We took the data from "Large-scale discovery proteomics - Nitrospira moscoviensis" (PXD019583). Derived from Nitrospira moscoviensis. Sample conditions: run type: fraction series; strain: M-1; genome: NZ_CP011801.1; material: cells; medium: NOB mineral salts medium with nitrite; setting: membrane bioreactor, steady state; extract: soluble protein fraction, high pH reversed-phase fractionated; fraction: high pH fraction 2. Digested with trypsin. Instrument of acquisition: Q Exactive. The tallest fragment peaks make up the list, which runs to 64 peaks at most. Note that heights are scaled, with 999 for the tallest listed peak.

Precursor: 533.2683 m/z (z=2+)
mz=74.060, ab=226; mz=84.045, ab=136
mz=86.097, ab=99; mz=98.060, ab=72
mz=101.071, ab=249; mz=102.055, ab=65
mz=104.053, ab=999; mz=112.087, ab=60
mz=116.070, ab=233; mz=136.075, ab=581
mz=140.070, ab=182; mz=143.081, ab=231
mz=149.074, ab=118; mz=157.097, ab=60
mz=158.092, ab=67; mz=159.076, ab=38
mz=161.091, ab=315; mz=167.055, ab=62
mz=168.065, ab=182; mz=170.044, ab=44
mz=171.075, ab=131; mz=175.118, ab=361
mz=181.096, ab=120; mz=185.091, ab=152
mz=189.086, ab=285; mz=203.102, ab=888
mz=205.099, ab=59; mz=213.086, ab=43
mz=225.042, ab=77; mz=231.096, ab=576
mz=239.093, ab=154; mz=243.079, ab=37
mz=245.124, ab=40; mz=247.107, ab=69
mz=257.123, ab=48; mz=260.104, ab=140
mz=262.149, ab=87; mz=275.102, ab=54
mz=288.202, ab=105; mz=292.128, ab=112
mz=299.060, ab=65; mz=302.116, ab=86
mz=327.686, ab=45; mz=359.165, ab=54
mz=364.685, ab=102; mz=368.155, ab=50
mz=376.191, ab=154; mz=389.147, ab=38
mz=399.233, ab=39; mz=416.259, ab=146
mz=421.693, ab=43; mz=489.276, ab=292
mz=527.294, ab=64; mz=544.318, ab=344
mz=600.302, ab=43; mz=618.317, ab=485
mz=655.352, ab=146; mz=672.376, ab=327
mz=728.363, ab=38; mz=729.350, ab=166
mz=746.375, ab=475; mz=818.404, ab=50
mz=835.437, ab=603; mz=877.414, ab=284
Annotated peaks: 175.118 -> y1 +R; 288.202 -> y2 +L; 416.259 -> y3 +Q; 544.318 -> y4 +Q; 672.376 -> y5 +Q; 835.437 -> y6 +Y; 231.096 -> b2 +TE; 158.092 -> y1-NH3; 399.233 -> y3-NH3; 527.294 -> y4-NH3; 655.352 -> y5-NH3; 818.404 -> y6-NH3; 213.086 -> b2-H2O; 74.060 -> a1; 203.102 -> a2; 84.045 -> immonium E-H2O; 86.097 -> immonium L/I; 101.071 -> immonium Q; 102.055 -> immonium E; 112.087 -> immonium R-NH3; 136.075 -> immonium Y
ID: TEYQQQLR [very strong]
Modifications: none | Error: -2.8 ppm | Cleavages seen: 6 of 7 | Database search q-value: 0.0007 | Taxon: Nitrospira moscoviensis | Order not fixed by the main ion series: T1-E2
Looks chimeric with: STMQELNSR, 2+, precursor 533.25. Ions: 189.086 -> b2; 262.149 -> y2; 376.191 -> y3; 489.276 -> y4; 618.317 -> y5; 746.375 -> y6; 877.414 -> y7